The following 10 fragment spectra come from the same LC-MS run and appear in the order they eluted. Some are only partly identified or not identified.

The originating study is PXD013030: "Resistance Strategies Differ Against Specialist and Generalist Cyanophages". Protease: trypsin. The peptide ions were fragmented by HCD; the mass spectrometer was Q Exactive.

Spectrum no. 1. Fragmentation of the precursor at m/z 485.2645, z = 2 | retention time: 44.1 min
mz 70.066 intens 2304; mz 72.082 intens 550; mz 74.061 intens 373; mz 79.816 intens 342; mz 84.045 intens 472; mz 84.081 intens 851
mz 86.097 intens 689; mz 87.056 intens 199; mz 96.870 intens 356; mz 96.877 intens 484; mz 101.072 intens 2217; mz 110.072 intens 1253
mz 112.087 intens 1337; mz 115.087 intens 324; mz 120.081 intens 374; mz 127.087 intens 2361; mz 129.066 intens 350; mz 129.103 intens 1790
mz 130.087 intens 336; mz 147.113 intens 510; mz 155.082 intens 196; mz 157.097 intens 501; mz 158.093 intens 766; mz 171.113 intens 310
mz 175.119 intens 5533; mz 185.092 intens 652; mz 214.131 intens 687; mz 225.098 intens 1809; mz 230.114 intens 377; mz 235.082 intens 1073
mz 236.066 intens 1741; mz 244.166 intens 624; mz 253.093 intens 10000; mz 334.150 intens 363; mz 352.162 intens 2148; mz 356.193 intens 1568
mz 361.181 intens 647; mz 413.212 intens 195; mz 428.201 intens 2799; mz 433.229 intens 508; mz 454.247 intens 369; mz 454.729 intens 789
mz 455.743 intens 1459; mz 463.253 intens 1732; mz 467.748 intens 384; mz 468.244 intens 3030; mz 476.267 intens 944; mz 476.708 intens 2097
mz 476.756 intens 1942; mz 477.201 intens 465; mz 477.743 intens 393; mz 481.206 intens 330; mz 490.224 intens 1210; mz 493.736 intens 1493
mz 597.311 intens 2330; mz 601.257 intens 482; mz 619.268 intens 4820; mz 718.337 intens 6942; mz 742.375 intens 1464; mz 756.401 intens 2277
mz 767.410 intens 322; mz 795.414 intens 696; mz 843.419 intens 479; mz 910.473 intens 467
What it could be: none found

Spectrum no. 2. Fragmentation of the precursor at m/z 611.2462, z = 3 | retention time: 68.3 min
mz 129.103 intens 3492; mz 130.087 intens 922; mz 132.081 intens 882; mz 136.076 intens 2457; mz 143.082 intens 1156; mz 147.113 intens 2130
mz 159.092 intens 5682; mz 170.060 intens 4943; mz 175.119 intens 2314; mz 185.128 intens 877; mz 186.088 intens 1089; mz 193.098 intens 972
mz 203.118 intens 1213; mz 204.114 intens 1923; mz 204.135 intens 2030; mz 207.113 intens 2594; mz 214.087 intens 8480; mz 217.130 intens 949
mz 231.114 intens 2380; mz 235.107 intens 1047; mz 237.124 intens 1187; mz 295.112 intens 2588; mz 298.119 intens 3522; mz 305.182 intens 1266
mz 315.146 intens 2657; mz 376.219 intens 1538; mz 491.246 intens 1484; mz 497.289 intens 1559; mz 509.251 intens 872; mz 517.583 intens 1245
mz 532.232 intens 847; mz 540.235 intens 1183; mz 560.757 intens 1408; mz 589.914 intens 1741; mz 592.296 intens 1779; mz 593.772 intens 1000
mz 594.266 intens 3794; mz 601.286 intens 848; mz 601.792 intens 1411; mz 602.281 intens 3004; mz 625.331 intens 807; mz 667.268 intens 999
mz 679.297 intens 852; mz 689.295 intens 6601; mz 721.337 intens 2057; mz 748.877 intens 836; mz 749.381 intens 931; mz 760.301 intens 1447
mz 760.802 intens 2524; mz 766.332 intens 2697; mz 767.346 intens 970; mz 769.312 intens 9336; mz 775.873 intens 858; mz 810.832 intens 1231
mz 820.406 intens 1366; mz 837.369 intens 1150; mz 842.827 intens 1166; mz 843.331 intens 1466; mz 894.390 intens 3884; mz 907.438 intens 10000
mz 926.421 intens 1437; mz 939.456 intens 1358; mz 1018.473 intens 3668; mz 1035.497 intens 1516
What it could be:
1) FM[Oxidation]C[Carbamidomethyl]PC[Carbamidomethyl]H[Carbamidomethyl]GSQYDATGK (leaning)
Ion assignments: 769.312: y13++; 689.295: y12++; 129.103: y1-H2O; 295.112: b2; 760.802: y13-NH3++; 136.076: immonium Y; 231.114: b2-CH4SO; 147.113: y1; 204.135: y2; 589.914: parent-CH4SO+++; 376.219: y4; 491.246: y5; 843.331: y14++ iso1; 760.301: y13-H2O++; 926.421: y9; 560.757: y10++; 305.182: y3; 810.832: y14-CH4SO++; 237.124: y5-H2O++; 842.827: y14++; 130.087: y1-NH3

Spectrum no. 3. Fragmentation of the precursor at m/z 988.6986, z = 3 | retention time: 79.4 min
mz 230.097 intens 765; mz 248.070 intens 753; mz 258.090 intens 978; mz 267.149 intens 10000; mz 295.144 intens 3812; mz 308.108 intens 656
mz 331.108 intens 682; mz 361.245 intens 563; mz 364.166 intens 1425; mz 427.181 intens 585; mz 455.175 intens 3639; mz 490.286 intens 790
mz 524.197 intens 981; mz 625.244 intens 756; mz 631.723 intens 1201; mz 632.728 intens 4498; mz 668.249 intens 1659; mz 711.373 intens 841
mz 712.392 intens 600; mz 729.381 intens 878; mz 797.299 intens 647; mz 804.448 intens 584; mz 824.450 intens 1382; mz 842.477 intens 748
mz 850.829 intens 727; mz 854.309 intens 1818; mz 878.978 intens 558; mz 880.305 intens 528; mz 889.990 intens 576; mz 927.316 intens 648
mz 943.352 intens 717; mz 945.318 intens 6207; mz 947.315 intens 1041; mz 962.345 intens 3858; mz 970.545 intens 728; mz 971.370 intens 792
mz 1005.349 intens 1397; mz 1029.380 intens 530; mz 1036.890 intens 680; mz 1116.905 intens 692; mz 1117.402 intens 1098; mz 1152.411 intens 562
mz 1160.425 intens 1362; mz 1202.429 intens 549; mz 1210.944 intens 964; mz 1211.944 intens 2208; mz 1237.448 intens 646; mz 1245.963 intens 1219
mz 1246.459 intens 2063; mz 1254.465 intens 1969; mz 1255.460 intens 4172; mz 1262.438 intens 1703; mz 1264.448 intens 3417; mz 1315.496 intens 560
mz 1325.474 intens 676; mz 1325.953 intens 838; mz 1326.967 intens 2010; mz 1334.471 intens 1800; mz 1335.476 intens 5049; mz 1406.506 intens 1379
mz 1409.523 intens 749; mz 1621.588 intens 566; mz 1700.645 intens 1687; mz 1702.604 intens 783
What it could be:
1) FFC[Carbamidomethyl]STSC[Carbamidomethyl]STGHANNEPC[Carbamidomethyl]H[Oxidation]GEGSC[Carbamidomethyl]GC[Carbamidomethyl]K (doubtful)
2) FFC[Carbamidomethyl]STSC[Carbamidomethyl]STGHANNEP[Oxidation]C[Carbamidomethyl]HGEGSC[Carbamidomethyl]GC[Carbamidomethyl]K (doubtful)
Ion assignments for the first candidate: 267.149: a2; 1335.476: y24++; 632.728: y11++; 1255.460: y23++; 295.144: b2; 455.175: b3; 1264.448: y11; 1211.944: y22++; 1326.967: y24-NH3++; 1254.465: b11-H2O; 854.309: y8; 1700.645: b15; 668.249: y6; 364.166: y3; 1117.402: b10-H2O; 524.197: y4; 258.090: internal-PC[Carbamidomethyl]; 230.097: internal-PC[Carbamidomethyl]-CO; 625.244: b5-H2O; 248.070: internal-C[Carbamidomethyl]S; 850.829: b15++; 308.108: internal-FC[Carbamidomethyl]; 797.299: y7; 427.181: a3; 1621.588: y14; 1152.411: y21-H2O++; 1029.380: y19-NH3++

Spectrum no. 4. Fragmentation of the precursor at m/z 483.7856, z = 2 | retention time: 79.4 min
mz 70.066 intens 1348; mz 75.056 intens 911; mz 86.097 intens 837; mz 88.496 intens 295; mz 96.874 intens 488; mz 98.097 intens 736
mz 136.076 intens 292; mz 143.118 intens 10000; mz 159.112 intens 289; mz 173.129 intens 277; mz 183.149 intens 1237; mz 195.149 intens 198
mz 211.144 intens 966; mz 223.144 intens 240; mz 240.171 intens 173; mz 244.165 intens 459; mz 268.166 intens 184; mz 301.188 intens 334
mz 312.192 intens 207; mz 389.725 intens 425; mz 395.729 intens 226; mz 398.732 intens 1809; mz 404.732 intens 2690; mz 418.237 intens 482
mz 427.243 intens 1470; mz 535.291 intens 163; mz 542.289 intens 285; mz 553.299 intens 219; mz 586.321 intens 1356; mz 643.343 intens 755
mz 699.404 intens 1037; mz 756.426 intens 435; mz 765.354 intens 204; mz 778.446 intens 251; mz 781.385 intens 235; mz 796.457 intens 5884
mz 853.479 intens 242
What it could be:
1) [Carbamidomethyl]-IPLTGPSPK (leaning)
Ion assignments: 143.118: a1; 796.457: y8; 398.732: y8++; 586.321: y6; 70.066: immonium P; 183.149: internal-PL-CO; 699.404: y7; 211.144: internal-PL; 86.097: immonium L/I; 244.165: y2; 389.725: y8-H2O++; 778.446: y8-H2O; 553.299: internal-PLTGPS; 312.192: internal-PLT; 268.166: b2; 240.171: a2

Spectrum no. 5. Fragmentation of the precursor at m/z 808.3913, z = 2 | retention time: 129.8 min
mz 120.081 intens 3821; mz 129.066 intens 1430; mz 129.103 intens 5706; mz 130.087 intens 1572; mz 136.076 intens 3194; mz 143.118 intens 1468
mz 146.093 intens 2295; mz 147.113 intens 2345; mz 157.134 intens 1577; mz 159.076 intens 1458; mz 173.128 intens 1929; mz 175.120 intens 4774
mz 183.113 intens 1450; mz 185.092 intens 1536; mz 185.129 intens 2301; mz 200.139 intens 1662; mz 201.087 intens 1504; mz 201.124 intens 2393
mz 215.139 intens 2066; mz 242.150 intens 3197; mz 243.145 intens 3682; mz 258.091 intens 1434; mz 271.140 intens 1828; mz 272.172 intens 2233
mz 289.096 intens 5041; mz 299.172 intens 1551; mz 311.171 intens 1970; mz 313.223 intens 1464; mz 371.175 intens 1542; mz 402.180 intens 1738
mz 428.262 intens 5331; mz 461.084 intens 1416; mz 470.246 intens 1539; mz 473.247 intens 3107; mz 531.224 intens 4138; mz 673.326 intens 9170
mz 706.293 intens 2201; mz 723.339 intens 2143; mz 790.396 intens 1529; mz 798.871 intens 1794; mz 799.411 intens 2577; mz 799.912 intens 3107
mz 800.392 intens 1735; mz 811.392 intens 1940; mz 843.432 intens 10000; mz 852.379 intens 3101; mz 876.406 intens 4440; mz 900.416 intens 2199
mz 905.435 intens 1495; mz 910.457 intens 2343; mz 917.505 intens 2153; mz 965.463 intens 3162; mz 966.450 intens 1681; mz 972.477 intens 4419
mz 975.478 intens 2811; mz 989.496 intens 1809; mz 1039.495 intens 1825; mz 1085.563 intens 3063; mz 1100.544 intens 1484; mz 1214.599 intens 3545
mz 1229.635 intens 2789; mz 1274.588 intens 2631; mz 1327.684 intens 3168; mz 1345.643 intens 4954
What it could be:
1) [Carbamidomethyl]-AC[Carbamidomethyl]LELEPNETNLR (fairly confident)
Monoisotopic mass: 1614.7672 Da; Error: +0.5 ppm; Backbone bonds with an ion: 7 of 12
Ion assignments: 843.432: y7; 289.096: b2; 175.120: y1; 972.477: y8; 531.224: b4; 1214.599: y10; 1327.684: y11; 1085.563: y9; 402.180: b3; 129.066: b1

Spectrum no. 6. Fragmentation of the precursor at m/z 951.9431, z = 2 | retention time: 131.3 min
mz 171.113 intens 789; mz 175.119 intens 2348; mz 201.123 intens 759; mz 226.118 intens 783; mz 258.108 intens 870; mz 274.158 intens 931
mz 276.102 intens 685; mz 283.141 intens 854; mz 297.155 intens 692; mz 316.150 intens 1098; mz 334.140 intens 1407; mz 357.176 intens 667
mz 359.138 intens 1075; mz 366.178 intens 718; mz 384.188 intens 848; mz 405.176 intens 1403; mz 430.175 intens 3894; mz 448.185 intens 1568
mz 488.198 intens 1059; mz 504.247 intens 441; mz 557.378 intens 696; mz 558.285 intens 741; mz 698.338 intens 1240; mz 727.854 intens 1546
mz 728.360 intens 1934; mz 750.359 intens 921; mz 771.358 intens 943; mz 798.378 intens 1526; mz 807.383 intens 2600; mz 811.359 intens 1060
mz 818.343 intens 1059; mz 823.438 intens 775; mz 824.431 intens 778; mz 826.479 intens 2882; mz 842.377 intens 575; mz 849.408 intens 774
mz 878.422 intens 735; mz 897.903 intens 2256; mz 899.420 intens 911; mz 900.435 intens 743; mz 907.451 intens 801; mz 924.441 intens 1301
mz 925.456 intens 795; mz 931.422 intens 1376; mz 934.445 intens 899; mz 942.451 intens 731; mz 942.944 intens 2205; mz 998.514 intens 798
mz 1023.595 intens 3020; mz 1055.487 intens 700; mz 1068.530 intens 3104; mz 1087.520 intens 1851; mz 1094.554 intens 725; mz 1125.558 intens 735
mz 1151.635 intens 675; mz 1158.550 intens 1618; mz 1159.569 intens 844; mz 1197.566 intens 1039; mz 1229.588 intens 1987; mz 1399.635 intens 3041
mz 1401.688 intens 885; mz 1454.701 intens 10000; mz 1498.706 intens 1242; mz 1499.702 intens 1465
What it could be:
1) FDAAVN[Deamidated]SEPSLTGTSSYR (fairly confident)
Monoisotopic mass: 1901.8643 Da; Error: +3.9 ppm; Backbone bonds with an ion: 7 of 17
Ion assignments: 1068.530: y10; 1399.635: y13; 175.119: y1; 942.944: parent-H2O++; 1499.702: y14 iso1; 334.140: b3; 405.176: b4; 1498.706: y14; 1197.566: y11; 771.358: y7; 258.108: internal-DAA; 357.176: internal-DAAV; 504.247: b5

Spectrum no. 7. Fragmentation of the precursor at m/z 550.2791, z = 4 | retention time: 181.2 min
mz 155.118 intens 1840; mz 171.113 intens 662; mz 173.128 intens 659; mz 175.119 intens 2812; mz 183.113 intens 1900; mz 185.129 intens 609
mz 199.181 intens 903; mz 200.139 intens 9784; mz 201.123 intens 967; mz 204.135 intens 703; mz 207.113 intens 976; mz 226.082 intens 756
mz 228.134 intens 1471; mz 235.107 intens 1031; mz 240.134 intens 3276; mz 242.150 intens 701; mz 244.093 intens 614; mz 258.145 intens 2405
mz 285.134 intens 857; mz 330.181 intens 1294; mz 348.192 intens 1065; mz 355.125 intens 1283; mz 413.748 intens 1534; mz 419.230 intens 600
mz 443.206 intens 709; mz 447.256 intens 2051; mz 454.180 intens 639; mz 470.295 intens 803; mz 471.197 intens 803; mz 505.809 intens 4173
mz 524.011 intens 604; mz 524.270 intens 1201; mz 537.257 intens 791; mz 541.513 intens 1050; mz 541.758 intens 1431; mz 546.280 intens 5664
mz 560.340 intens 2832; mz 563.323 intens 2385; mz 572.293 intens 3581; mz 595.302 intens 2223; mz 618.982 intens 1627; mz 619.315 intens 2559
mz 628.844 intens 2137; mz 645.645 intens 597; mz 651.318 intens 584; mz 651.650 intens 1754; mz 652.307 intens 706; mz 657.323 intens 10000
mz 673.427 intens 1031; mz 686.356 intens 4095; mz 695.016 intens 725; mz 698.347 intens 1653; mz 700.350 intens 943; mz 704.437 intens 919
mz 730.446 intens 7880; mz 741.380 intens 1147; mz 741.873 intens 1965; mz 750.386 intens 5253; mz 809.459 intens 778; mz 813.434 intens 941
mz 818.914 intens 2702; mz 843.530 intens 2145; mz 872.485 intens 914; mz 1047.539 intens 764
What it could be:
1) NIDAFHQDMDALGILRPDR isolated at M+1 (confident)
Monoisotopic mass: 2196.0746 Da; Backbone bonds with an ion: 13 of 18
Ion assignments: 657.323: y17+++; 200.139: a2; 546.280: y14+++; 750.386: y13++; 505.809: y9++; 686.356: y12++; 175.119: y1; 818.914: y14++; 619.315: y16+++ iso1; 563.323: y10++; 595.302: y15+++; 628.844: y11++; 741.873: y13-NH3++; 618.982: y16+++; 413.748: y7++; 228.134: b2; 741.380: y13-H2O++; 285.134: internal-FH; 470.295: y8++; 471.197: internal-DAFH; 809.459: y7-NH3; 695.016: y18+++; 242.150: internal-ALG; 171.113: internal-LG; 244.093: internal-QD; 185.129: internal-AL

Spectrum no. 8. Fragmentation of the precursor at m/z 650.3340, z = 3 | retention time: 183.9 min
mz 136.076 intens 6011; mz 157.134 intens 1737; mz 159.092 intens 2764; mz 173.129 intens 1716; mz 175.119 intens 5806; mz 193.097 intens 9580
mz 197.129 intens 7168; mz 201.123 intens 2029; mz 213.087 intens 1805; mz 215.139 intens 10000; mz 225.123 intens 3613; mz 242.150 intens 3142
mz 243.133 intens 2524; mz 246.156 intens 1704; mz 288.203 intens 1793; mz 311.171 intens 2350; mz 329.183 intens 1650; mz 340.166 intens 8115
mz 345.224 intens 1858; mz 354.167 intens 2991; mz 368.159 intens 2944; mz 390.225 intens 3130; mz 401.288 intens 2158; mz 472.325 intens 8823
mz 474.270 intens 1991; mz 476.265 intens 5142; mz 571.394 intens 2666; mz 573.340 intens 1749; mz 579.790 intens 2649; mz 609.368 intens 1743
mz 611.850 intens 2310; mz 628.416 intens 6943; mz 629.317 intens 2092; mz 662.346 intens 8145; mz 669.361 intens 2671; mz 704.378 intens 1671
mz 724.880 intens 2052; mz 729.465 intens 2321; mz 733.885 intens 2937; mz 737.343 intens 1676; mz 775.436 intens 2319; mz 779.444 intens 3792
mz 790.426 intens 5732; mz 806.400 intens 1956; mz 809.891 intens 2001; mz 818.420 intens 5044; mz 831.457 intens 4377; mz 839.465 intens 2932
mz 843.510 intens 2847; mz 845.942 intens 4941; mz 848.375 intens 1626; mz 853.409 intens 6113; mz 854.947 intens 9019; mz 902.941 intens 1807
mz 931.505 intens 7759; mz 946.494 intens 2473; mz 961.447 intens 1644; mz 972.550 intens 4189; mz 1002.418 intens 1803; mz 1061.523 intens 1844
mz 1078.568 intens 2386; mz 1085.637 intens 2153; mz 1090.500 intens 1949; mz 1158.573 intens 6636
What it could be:
1) LQSIGYQPDGNLWMVAR isolated at M+1 (confident)
Monoisotopic mass: 1946.9673 Da; Backbone bonds with an ion: 11 of 16
Ion assignments: 662.346: b6; 1158.573: y10; 136.076: immonium Y; 175.119: y1; 476.265: y4; 225.123: b2-NH3; 242.150: b2; 159.092: immonium W; 579.790: y10++; 946.494: y8; 311.171: b3-H2O; 775.436: y6; 345.224: y3; 1061.523: y9; 246.156: y2; 329.183: b3

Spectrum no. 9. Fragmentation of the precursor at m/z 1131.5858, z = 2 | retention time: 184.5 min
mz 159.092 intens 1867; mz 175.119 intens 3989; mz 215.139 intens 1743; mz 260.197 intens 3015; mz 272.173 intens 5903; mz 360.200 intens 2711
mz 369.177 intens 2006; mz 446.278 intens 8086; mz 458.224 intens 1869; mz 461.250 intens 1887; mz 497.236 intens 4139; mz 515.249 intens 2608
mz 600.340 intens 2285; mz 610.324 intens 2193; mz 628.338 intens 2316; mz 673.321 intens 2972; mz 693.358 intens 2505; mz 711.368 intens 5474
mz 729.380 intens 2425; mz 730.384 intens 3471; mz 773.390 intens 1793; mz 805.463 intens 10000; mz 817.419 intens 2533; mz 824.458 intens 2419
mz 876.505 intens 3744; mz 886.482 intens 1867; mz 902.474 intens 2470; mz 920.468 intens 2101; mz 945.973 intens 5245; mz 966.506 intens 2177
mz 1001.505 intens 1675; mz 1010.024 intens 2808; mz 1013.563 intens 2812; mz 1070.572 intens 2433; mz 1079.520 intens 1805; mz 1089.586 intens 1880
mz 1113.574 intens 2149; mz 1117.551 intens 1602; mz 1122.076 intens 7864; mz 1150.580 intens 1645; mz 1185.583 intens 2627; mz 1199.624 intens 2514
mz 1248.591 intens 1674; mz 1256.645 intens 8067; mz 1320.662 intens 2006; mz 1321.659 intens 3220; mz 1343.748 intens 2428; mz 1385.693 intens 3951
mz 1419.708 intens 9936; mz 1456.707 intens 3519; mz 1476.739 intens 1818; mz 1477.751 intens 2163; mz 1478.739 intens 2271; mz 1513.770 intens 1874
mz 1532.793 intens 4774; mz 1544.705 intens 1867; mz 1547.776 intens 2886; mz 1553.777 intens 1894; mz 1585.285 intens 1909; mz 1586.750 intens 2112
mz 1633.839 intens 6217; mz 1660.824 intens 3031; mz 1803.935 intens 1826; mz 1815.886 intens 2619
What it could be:
1) ELSGAGLTIYGGEHAPYVWIK isolated at M+1 (confident)
Monoisotopic mass: 2260.1528 Da; Backbone bonds with an ion: 15 of 20
Ion assignments: 805.463: y6; 1419.708: y12; 446.278: y3; 1256.645: y11; 1122.076: parent-H2O++; 1633.839: y14; 711.368: b8-H2O; 1532.793: y13; 497.236: b6-H2O; 1385.693: b14; 876.505: y7; 1456.707: b15; 730.384: b8 iso1; 260.197: y2; 1013.563: y8; 1010.024: y19++; 1815.886: b18; 515.249: b6; 817.419: y14++; 1199.624: y10; 902.474: y16++; 729.380: b8; 824.458: b9-H2O; 628.338: b7; 600.340: a7; 610.324: b7-H2O; 966.506: y18++; 369.177: b4-H2O; 1553.777: b16; 458.224: b5; 159.092: immonium W; 1803.935: y16; 215.139: a2; 1001.505: b19++; 1248.591: b13

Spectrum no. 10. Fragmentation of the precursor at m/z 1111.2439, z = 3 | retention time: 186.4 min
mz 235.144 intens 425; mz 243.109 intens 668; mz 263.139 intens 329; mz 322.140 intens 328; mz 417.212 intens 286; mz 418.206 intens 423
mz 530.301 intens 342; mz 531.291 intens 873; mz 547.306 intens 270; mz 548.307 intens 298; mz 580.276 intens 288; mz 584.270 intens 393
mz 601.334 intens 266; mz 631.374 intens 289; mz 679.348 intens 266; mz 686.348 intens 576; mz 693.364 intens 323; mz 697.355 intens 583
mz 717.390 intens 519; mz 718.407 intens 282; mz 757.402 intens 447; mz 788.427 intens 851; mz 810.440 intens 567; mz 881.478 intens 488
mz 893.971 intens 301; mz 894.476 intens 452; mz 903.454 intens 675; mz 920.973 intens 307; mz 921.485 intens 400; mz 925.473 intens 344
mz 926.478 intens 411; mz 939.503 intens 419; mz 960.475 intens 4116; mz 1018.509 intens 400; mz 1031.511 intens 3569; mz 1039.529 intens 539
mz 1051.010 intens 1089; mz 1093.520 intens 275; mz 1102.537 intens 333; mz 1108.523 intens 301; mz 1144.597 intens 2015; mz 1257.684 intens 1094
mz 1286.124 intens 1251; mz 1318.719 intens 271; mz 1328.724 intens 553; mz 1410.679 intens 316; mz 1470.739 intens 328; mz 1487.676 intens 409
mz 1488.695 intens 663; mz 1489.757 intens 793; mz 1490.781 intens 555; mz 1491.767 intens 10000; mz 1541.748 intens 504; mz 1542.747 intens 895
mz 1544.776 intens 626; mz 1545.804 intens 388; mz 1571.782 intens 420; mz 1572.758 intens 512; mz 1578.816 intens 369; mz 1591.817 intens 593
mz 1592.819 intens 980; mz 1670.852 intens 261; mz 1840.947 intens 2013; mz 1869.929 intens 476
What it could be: unknown